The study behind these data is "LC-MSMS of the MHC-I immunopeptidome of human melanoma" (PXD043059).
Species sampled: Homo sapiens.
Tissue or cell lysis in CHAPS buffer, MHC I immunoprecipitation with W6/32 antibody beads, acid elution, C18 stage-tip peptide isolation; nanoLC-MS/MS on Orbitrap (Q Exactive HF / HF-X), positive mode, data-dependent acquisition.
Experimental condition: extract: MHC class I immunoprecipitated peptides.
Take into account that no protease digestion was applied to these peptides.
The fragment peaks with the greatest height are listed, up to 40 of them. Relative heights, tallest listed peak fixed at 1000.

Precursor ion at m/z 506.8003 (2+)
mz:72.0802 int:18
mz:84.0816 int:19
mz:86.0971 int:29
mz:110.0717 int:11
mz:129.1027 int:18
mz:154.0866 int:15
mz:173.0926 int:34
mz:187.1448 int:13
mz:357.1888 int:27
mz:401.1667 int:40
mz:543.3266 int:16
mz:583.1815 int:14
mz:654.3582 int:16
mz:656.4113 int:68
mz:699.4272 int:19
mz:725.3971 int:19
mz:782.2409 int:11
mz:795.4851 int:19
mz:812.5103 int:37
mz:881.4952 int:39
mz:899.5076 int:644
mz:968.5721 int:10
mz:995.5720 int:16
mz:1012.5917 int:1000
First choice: AERPTVARI (highly likely, 90%)
Formula: C43H77N15O13; Monoisotopic mass: 1011.5825 Da; Share of listed intensity explained: 61%; Bond coverage: 5 of 8; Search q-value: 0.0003; Order not shown by the fragments: A1-E2, P4-V6
Annotated peaks: 656.4113 [y6], 812.5103 [y7], 357.1888 [b3], 654.3582 [b6], 725.3971 [b7], 881.4952 [b8], 795.4851 [y7-NH3], 173.0926 [a2], 1012.5917 [precursor], 72.0802 [V immonium], 86.0971 [L/I immonium]